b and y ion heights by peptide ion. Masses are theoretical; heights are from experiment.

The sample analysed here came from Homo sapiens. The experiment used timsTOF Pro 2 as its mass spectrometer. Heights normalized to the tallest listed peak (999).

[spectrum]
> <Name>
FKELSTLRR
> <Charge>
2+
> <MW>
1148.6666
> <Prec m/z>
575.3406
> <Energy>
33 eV
|m/z (Th)|Relative intensity|Ion|
|---|---|---|
|276.171|663|b2|
|331.220|259|y2|
|405.213|355|b3|
|605.329|432|b5|
|874.510|999|y7|
|975.562|768|b8|

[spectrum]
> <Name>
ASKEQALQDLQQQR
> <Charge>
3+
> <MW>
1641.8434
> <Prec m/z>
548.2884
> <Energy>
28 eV
|m/z (Th)|Relative intensity|Ion|
|---|---|---|
|303.178|248|y2|
|416.214|300|b4|
|428.730|999|b8++|
|431.236|964|y3|
|486.243|177|b9++|
|542.785|495|b10++|
|544.273|707|b5|
|559.295|451|y4|
|615.310|539|b6|
|672.379|610|y5|
|728.394|177|b7|
|787.406|637|y6|
|915.464|902|y7|
|971.479|460|b9|

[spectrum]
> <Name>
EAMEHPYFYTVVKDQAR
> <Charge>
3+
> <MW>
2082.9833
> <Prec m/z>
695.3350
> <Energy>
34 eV
|m/z (Th)|Relative intensity|Ion|
|---|---|---|
|246.156|702|y2|
|309.172|129|y5++|
|332.127|455|b3|
|374.215|841|y3|
|408.240|495|y7++|
|458.764|267|y8++|
|461.170|109|b4|
|489.242|376|y4|
|540.296|989|y9++|
|598.229|663|b5|
|613.830|297|y10++|
|617.337|801|y5|
|635.266|999|b10++|
|716.405|504|y6|
|743.888|257|y12++|
|812.418|603|y13++|
|815.473|386|y7|
|916.521|297|y8|
|942.459|119|y15++|
|1005.413|277|b8|
|1079.584|406|y9|
|1168.477|99|b9|
|1226.653|277|y10|
|1269.525|99|b10|
|1368.593|109|b11|
|1389.716|109|y11|
|1486.769|386|y12|

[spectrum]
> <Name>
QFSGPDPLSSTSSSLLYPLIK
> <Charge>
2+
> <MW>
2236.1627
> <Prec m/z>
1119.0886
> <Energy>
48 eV
|m/z (Th)|Relative intensity|Ion|
|---|---|---|
|276.134|333|b2|
|420.188|118|b4|
|470.334|569|y4|
|632.267|741|b6|
|633.397|387|y5|
|729.320|559|b7|
|746.481|354|y6|
|929.436|601|b9|
|946.597|107|y8|
|1204.548|118|b12|
|1221.709|999|y11|
|1395.773|247|y13|
|1604.780|118|b16|
|1605.910|440|y15|

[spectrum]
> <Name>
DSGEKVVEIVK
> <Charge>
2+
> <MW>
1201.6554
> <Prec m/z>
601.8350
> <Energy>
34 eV
|m/z (Th)|Relative intensity|Ion|
|---|---|---|
|246.181|608|y2|
|260.088|402|b3|
|359.265|543|y3|
|389.130|119|b4|
|488.308|999|y4|
|517.225|119|b5|
|587.376|510|y5|
|616.294|369|b6|
|686.445|369|y6|
|715.362|966|b7|
|814.540|608|y7|
|844.405|695|b8|
|957.489|640|b9|
|1000.604|956|y9|
|1056.557|467|b10|